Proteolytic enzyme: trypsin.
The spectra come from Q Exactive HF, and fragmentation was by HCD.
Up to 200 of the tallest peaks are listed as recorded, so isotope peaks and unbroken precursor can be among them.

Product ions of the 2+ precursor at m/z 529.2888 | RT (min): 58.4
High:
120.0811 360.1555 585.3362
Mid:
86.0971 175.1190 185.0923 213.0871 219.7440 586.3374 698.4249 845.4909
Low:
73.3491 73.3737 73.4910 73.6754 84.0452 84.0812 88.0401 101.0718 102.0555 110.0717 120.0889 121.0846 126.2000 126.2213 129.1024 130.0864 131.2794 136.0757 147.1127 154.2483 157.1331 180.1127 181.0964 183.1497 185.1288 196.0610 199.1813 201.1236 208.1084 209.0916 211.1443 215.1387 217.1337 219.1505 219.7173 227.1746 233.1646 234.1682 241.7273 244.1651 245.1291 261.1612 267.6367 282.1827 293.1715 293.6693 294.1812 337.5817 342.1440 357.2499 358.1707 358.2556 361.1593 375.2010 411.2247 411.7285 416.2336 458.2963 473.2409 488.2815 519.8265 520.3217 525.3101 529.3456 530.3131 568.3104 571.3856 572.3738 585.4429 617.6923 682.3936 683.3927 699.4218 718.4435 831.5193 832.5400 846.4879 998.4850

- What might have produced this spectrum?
  DPFLPLAER, probability 0.99

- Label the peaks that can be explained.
  * 585.3362 = y5
* 120.0811 = imm. F
* 360.1555 = b3
* 86.0971 = imm. L/I
* 586.3374 = y5 isotope
* 213.0871 = b2
* 175.1190 = y1
* 698.4249 = y6
* 845.4909 = y7
* 185.0923 = a2
* 233.1646 = internal FL-CO
* 245.1291 = internal PF
* 217.1337 = internal PF-CO
* 293.1715 = y5 2+
* 342.1440 = b3-H2O
* 568.3104 = y5-NH3
* 361.1593 = b3 isotope
* 846.4879 = y7 isotope
* 211.1443 = internal LP
* 183.1497 = internal LP-CO
* 699.4218 = y6 isotope
* 473.2409 = b4
* 121.0846 = imm. F isotope
* 375.2010 = y3
* 282.1827 = internal PLA
* 488.2815 = y4
* 102.0555 = imm. E
* 411.2247 = internal PLAE
* 358.1707 = y3-NH3
* 84.0452 = imm. E-H2O
* 185.1288 = internal LA
* 234.1682 = internal FL-CO isotope
* 261.1612 = internal FL
* 157.1331 = internal LA-CO
* 88.0401 = a1

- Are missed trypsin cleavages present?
  Zero missed sites.

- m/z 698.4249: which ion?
  Ion: y6. m/z: 698.4249. Corresponds to the last 6 residues (LPLAER), charge 1+.

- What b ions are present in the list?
  b2, b3 and b4.

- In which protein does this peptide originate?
  Ryanodine receptor (RyR, Q24498), residues 3462 to 3470.